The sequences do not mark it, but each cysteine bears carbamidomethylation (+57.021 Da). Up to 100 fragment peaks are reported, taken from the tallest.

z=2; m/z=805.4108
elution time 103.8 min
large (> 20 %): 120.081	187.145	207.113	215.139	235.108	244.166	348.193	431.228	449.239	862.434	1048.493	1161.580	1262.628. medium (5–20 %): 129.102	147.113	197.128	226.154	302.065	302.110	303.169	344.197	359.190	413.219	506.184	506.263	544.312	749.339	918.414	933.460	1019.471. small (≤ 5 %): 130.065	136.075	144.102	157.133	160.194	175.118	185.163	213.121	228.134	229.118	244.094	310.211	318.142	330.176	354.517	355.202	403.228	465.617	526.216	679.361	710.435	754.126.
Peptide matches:
  SFLTLN(+0.98)ALNEFDPK (almost certain)
Modified residues: deamidation on N6
Explained intensity: 82%
Backbone bonds with an ion: 11 of 13
Stretches of unproven order: S1-F2, N9-E10
Peak assignments:
- F immonium, 120.081
- y1-18, 129.102
- y1, 147.113
- int LT-28, 187.145
- int LT-18, 197.128
- a2, 207.113
- int LT, 215.139
- y2-18, 226.154
- int LN, 228.134
- int LN(+0.98), 229.118
- b2, 235.108
- int NE, 244.094
- y2, 244.166
- b3-18, 330.176
- b3, 348.193
- y3, 359.190
- b4-18, 431.228
- b4, 449.239
- y4, 506.263
- b5-18, 544.312
- y12-18^2+, 679.361
- y6, 749.339
- y7, 862.434
- y8, 933.460
- y9, 1048.493
- y10, 1161.580
- y11, 1262.628

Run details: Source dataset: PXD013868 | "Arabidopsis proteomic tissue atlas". The sample under study is from Arabidopsis thaliana. Tissues homogenized, trypsin digested; full proteome fractionated by hydrophilic strong anion exchange (24 fractions), phosphopeptides IMAC-enriched and basic RP fractionated; native SEC (Superose 6, 80 fractions); DDA on Q Exactive HF. Sample conditions: strain: Columbia-0; genotype: wild type. The proteins were cleaved with trypsin. Instrument = Q Exactive HF; fragmentation = HCD.